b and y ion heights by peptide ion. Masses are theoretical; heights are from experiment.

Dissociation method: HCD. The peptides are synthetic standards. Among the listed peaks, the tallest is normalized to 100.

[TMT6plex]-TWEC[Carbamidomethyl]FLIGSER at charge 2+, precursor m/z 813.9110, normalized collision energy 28
175.119/100% "y1"
304.162/8% "y2"
331.218/91% "b1"
391.194/8% "y3"
448.215/39% "y4"
517.297/28% "b2"
561.299/21% "y5"
646.340/54% "b3"
674.383/14% "y6"
806.370/24% "b4"
821.452/19% "y7"
953.439/30% "b5"
981.482/40% "y8"
1066.523/41% "b6"
1110.525/22% "y9"
1179.607/37% "b7"
1236.628/8% "b8"
1296.604/36% "y10"
1452.703/16% "b10"

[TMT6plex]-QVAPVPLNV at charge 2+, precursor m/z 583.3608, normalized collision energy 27
118.086/1% "y1"
232.129/19% "y2"
442.266/38% "y4"
457.297/4% "b2"
528.334/13% "b3"
625.387/2% "b4"
638.387/1% "y6"
724.456/100% "b5"
934.592/17% "b7"

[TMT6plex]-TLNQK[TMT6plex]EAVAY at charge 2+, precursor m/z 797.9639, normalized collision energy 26
253.118/1% "y2"
331.218/8% "b1"
444.302/6% "b2"
522.334/7% "b5^2"
558.345/4% "b3"
586.856/23% "b6^2"
622.374/50% "b7^2"
671.908/100% "b8^2"
686.403/4% "b4"
707.427/72% "b9^2"
909.524/3% "y6"
1037.583/2% "y7"
1043.661/1% "b5"
1151.626/5% "y8"
1172.704/1% "b6"
1243.741/2% "b7"
1264.710/5% "y9"
1342.809/1% "b8"